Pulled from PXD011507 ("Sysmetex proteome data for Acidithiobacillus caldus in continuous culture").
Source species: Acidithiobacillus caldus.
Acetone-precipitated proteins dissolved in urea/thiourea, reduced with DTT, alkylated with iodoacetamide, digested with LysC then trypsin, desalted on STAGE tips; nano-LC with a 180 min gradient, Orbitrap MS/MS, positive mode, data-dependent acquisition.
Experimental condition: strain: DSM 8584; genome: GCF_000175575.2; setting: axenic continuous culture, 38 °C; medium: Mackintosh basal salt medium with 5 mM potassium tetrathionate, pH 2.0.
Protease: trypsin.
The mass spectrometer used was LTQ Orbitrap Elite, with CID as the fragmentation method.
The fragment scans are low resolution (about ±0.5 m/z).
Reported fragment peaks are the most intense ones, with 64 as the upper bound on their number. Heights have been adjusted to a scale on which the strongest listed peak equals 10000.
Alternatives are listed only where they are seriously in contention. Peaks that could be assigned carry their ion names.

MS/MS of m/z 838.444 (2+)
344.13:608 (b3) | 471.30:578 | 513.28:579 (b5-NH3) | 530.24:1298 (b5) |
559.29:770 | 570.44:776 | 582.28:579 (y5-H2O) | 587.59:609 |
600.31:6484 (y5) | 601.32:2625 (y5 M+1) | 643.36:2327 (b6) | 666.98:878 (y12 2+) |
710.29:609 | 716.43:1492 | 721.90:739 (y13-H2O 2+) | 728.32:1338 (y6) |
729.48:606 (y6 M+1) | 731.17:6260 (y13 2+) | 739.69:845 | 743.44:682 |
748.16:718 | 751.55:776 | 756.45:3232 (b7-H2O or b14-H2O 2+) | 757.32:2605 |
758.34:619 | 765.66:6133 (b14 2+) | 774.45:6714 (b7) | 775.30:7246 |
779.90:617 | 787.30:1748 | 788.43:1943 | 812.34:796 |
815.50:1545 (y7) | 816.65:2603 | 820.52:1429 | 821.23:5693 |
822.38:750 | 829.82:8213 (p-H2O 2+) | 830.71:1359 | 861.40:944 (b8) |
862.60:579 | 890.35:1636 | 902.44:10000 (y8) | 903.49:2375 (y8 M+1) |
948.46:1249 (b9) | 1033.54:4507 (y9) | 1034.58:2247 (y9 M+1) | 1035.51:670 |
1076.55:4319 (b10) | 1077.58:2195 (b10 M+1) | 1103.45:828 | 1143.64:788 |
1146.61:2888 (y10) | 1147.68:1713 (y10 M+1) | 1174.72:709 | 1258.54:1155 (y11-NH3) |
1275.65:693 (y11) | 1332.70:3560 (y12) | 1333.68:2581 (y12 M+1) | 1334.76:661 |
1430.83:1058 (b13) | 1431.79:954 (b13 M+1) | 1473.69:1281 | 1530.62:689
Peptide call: TNKGELMSSKPQEVK - 0.99
PTMs: none; Chemical formula: C70H122N20O25S; Intensity explained: 68%; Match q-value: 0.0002